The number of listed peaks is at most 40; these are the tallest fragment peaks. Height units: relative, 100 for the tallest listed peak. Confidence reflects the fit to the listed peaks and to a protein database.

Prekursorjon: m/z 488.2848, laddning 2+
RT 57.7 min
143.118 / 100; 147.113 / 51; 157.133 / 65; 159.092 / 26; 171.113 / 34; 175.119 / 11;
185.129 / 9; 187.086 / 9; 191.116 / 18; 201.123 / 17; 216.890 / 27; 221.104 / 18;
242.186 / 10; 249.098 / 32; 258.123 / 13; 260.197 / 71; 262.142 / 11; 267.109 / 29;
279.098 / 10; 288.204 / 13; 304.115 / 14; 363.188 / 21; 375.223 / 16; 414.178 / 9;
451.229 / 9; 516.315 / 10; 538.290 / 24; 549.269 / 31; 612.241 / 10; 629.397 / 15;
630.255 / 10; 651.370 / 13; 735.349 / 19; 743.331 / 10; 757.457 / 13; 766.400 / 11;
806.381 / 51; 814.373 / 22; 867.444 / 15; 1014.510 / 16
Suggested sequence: AFQIVELR (0.90)
Molecular formula: C45H74N12O12; Precursor mass error: +0.1 ppm; Share of listed intensity explained: 9%; Bonds covered: 5 of 7; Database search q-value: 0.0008; From protein: Sad1 and UNC84 domain containing 1 (SUN1, A0AAA9TPL0); Location: 869-876; Species: Bos taurus; Neutral mass: 974.555 Da; Order taken from the database: A1-F2, V5-E6
Identified fragments: [(191.116, "a(2)"), (629.397, "y(5)"), (757.457, "y(6)"), (288.204, "y(2)"), (175.119, "y(1)"), (516.315, "y(4)")]

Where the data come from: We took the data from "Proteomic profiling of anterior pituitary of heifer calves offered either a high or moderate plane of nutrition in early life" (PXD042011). The sample was prepared from Bos taurus. Sample details: material: anterior pituitary; time: 21 weeks of age. The protein sample was treated with trypsin for digestion. Recorded with HCD fragmentation (instrument: Q Exactive HF).